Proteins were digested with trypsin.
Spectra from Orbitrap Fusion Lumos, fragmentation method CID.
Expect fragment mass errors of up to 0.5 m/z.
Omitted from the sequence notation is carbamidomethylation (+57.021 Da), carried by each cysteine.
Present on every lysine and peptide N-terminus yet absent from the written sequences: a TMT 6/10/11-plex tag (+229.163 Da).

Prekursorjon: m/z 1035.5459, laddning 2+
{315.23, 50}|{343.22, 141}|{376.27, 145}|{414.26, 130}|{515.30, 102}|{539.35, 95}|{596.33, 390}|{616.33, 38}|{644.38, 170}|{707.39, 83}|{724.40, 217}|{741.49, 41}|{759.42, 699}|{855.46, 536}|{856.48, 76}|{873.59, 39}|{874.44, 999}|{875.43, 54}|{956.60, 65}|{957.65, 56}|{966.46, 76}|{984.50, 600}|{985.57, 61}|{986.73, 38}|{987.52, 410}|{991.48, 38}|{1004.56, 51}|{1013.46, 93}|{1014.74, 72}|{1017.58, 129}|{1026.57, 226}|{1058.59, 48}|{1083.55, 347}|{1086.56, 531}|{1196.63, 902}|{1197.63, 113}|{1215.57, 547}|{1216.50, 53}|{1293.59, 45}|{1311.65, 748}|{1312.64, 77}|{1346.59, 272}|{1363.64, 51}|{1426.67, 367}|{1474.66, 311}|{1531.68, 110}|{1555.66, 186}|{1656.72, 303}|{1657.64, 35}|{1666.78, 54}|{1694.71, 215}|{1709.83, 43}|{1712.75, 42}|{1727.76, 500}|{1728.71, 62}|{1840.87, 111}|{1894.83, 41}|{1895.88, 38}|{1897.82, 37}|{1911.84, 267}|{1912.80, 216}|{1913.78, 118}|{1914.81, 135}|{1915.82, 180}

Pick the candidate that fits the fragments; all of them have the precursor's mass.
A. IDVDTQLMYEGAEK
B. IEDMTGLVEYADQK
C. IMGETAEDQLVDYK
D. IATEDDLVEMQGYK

Answer: D (IATEDDLVEMQGYK). The number of matched b and y ions is 5 for A, 4 for B, 6 for C and 26 for D.

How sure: 0.99
Peak labels: 376.27 -> y1+; 539.35 -> y2+; 596.33 -> y3+; 724.40 -> y4+; 855.46 -> y5+; 984.50 -> y6+; 1083.55 -> y7+; 1196.63 -> y8+; 1311.65 -> y9+; 1426.67 -> y10+; 1555.66 -> y11+; 1656.72 -> y12+; 1727.76 -> y13+; 343.22 -> b1+; 414.26 -> b2+; 515.30 -> b3+; 644.38 -> b4+; 759.42 -> b5+; 874.44 -> b6+; 987.52 -> b7+; 1086.56 -> b8+; 1215.57 -> b9+; 1346.59 -> b10+; 1474.66 -> b11+; 1531.68 -> b12+; 1694.71 -> b13+; 707.39 -> y4-NH3+; 966.46 -> y6-H2O+; 1293.59 -> y9-H2O+; 1709.83 -> y13-H2O+; 741.49 -> b5-H2O+; 315.23 -> a1+; 616.33 -> a4+; 1058.59 -> a8+; 1666.78 -> a13+; 1026.57 -> precursor-H2O++; 875.43 -> b6+ isotope; 985.57 -> y6+ isotope; 1216.50 -> b9+ isotope; 1312.64 -> y9+ isotope; 1657.64 -> y12+ isotope; 1728.71 -> y13+ isotope